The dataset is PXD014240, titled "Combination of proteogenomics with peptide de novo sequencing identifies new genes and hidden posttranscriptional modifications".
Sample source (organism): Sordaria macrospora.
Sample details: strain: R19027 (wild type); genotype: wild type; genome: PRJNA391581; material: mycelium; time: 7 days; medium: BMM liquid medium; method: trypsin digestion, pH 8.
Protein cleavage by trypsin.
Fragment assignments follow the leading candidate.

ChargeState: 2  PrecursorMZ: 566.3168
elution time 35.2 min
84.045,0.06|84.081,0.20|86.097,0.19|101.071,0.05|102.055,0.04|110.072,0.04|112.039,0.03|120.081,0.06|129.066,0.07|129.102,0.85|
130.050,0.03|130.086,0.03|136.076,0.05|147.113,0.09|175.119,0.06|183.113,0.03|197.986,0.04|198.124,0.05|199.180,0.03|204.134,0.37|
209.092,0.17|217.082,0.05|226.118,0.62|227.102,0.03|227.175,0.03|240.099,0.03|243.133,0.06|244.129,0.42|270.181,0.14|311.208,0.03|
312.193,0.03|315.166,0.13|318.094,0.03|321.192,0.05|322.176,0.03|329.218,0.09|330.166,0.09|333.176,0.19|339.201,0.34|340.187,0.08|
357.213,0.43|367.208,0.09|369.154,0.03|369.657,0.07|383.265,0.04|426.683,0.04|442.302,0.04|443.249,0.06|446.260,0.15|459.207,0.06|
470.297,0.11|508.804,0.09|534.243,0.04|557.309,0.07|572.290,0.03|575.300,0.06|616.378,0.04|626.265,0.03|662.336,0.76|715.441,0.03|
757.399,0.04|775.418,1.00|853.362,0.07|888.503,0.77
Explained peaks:
m/z 147.11: y1
m/z 446.26: y4
m/z 575.30: y5
m/z 662.34: y6
m/z 775.42: y7
m/z 357.21: b3
m/z 470.30: b4
m/z 129.10: y1-H2O
m/z 130.09: y1-NH3
m/z 339.20: b3-H2O
m/z 340.19: b3-NH3
m/z 329.22: a3
m/z 442.30: a4
m/z 557.31: parent-H2O++
m/z 330.17: int LSE
m/z 459.21: int LSEE
m/z 84.05: Imm-E-H2O
m/z 84.08: Imm-K-NH3
m/z 86.10: Imm-L/I
m/z 102.06: Imm-E
Possible identities:
1) LDKLSEEGIK | 98%
Modifications: none
Monoisotopic mass: 1130.6183 Da
Mass error: +0.7 ppm
Bond coverage: 5 of 9
Protein match: Anucleate primary sterigmata protein B (SMACR_03557, A0A8S9A648)
Residues: 603-612
Taxon: Sordaria macrospora
Observed mass: 1130.619 Da
Order not fixed by the main ion series: L1-K3, E7-I9